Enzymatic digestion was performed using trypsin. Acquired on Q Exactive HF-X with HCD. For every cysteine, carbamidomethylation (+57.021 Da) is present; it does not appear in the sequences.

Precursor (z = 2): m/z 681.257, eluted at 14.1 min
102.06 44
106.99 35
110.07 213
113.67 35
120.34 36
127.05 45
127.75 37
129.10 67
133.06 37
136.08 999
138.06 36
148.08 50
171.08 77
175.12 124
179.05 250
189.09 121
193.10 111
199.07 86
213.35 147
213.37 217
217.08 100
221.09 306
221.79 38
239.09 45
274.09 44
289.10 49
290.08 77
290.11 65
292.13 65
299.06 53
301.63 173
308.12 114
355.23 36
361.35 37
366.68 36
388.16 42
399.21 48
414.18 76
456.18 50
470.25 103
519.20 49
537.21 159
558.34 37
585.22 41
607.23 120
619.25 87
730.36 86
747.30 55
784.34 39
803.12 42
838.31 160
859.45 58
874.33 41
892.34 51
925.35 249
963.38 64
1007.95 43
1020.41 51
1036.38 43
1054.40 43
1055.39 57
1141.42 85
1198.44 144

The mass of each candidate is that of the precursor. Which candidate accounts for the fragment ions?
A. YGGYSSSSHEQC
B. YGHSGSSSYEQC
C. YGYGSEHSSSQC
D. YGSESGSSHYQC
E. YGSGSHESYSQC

YGSESGSSHYQC, labeled D. Match counts for b and y ions: 5 for A, 5 for B, 5 for C, 11 for D and 7 for E.

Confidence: firm
Marked peaks: [(179.05, "y1"), (607.23, "y4"), (838.31, "y7"), (925.35, "y8"), (1054.40, "y9"), (1141.42, "y10"), (1198.44, "y11"), (221.09, "b2"), (308.12, "b3"), (892.34, "b9"), (1055.39, "b10"), (289.10, "y2-18"), (290.08, "y2-17"), (1036.38, "y9-18"), (290.11, "b3-18"), (874.33, "b9-18"), (519.20, "b10-18^2+"), (193.10, "a2"), (189.09, "internal SE-28"), (199.07, "internal SE-18"), (217.08, "internal SE"), (292.13, "internal YQ"), (388.16, "internal SHY"), (102.06, "E immonium"), (110.07, "H immonium"), (136.08, "Y immonium")]